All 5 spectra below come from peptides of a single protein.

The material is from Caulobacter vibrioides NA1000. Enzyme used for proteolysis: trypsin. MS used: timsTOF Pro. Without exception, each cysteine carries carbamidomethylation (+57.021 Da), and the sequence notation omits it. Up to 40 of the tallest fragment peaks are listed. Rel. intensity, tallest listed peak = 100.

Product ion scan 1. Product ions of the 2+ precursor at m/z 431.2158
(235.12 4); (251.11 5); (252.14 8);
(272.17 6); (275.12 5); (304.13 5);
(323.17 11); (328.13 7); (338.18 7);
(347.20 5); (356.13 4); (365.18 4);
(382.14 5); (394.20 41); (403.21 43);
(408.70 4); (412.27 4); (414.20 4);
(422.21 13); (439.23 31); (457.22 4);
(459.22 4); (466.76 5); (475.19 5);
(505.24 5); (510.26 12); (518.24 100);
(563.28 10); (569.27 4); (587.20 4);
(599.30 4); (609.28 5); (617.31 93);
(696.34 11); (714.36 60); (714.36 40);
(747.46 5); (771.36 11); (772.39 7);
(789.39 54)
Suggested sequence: FPVDMPR (very strong, 99%)
Assignments: 272.17 = y2, 403.21 = y3, 518.24 = y4, 617.31 = y5, 714.36 = y6, 459.22 = b4, 251.11 = y4-NH3++, 599.30 = y5-H2O, 696.34 = y6-H2O, 422.21 = precursor-H2O++

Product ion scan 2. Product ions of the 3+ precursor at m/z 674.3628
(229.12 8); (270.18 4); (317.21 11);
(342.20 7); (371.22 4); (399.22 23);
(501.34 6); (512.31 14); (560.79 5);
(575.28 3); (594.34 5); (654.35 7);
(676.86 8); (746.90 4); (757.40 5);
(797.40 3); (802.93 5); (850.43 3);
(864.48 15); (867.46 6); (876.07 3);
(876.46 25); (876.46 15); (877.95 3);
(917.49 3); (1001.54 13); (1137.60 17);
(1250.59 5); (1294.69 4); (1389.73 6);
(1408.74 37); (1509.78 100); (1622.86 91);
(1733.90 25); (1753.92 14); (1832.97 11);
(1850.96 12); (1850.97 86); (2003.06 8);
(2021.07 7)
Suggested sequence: AVVELTGGGVHHSFEAIGLK (very strong, 99%)
Assignments: 317.21 = y3, 501.34 = y5, 864.48 = y8, 1001.54 = y9, 1294.69 = y12, 1408.74 = y14, 1509.78 = y15, 1622.86 = y16, 876.46 = y17++, 1850.97 = y18, 270.18 = b3, 399.22 = b4, 512.31 = b5, 802.93 = y16-H2O++, 1733.90 = y17-H2O, 867.46 = y17-H2O++, 1832.97 = y18-H2O, 917.49 = y18-NH3++, 2021.07 = precursor, 229.12 = internal VE, 342.20 = internal VEL

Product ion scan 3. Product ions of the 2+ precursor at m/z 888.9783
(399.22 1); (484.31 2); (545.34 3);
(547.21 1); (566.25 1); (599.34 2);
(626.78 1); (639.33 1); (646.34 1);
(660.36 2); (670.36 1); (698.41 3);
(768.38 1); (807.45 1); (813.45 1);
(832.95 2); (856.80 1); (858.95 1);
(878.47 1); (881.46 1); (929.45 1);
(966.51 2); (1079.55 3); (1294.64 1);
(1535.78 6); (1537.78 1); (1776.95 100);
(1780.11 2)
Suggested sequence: IKLEDVNSAFDELKR (very strong, 99%)
Assignments: 545.34 = y4, 660.36 = y5, 807.45 = y6, 878.47 = y7, 1079.55 = y9, 1535.78 = y13, 768.38 = y13++, 484.31 = b4, 599.34 = b5, 698.41 = b6, 881.46 = b8-H2O, 1776.95 = precursor

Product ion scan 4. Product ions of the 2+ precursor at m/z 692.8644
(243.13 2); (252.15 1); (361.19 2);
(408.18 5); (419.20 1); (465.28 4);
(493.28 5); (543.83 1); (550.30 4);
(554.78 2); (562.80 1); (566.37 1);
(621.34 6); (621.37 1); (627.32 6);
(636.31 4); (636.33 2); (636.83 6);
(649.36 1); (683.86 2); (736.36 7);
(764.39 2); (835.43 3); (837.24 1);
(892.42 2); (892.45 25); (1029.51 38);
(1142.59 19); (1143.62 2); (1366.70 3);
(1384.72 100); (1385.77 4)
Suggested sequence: IELHGVDFLGER (very strong, 99%)
Assignments: 361.19 = y3, 621.34 = y5, 736.36 = y6, 835.43 = y7, 892.45 = y8, 1029.51 = y9, 1142.59 = y10, 636.31 = y11++, 243.13 = b2, 493.28 = b4, 550.30 = b5, 649.36 = b6, 764.39 = b7, 562.80 = y10-H2O++, 627.32 = y11-H2O++, 465.28 = a4, 621.37 = a6, 683.86 = precursor-H2O++, 1384.72 = precursor

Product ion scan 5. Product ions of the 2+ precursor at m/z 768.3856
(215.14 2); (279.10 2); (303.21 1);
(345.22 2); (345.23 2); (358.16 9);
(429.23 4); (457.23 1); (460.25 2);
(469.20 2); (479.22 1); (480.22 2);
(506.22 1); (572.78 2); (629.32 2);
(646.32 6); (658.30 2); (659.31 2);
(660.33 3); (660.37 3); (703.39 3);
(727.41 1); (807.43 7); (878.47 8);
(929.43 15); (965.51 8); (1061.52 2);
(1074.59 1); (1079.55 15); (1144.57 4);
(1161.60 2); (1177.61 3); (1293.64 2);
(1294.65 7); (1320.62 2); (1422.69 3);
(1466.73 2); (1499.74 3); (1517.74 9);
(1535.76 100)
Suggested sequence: LEDVNSAFDELKR (very strong, 99%)
Assignments: 303.21 = y2, 660.37 = y5, 807.43 = y6, 878.47 = y7, 965.51 = y8, 1079.55 = y9, 1293.64 = y11, 1422.69 = y12, 358.16 = b3, 457.23 = b4, 658.30 = b6, 1061.52 = y9-H2O, 1161.60 = y10-NH3, 215.14 = a2, 429.23 = a4, 1535.76 = precursor

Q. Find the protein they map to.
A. NAD/mycothiol-dependent formaldehyde dehydrogenase (CCNA_03124, A0A0H3CBH0).

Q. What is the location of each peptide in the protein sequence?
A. AVVELTGGGVHHSFEAIGLK (245-264), IELHGVDFLGER (292-303), FPVDMPR (315-321), IKLEDVNSAFDELKR (341-355), LEDVNSAFDELKR (343-355).

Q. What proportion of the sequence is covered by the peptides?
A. 54 out of 366 residues (15%).